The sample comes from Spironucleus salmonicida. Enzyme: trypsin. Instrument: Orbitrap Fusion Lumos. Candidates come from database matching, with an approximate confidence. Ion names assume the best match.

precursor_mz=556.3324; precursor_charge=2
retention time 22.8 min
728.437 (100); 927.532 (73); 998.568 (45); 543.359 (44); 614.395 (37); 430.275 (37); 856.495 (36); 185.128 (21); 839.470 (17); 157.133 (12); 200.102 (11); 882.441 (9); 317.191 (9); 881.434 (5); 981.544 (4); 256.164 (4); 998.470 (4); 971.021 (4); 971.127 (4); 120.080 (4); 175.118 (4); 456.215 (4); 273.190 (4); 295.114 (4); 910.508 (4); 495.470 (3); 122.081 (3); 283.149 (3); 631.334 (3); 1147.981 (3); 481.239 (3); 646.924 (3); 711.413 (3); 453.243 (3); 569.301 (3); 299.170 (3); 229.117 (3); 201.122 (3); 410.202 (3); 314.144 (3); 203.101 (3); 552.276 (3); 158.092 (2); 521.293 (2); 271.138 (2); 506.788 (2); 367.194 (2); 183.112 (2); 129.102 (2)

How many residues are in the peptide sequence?
11 residues long.

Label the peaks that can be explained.
a(2) 157.133
y(1)-NH3 158.092
y(1) 175.118
b(2) 185.128
internal AQ 200.102
b(3) 256.164
internal AAQ 271.138
internal NAI 299.170
internal AQN 314.144
y(3) 317.191
b(4)-NH3 367.194
y(4) 430.275
b(5)-NH3 481.239
y(5) 543.359
b(6)-NH3 552.276
b(6) 569.301
y(6) 614.395
y(7)-NH3 711.413
y(7) 728.437
y(8)-NH3 839.470
y(8) 856.495
y(9)-NH3 910.508
y(9) 927.532
y(10)-NH3 981.544
y(10) 998.568

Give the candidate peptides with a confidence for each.
- IAAQNAILAAR (confident)